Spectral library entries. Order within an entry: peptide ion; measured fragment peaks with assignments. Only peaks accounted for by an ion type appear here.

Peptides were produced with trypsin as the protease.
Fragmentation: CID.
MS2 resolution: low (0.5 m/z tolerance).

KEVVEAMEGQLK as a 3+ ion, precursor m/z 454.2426
[787.4] 17 b7
[705.3] 19 y6
[657.3] 29 b6 iso1
[656.3] 76 b6
[585.3] 31 b5
[575.3] 27 y5 iso1
[574.3] 98 y5
[551.3] 12 b10^2
[446.3] 24 y4 iso1
[445.3] 100 y4
[394.2] 46 b7^2
[388.8] 31 y7^2
[353.2] 36 y6^2
[328.7] 20 b6^2
[287.6] 12 y5^2
Confidence: firm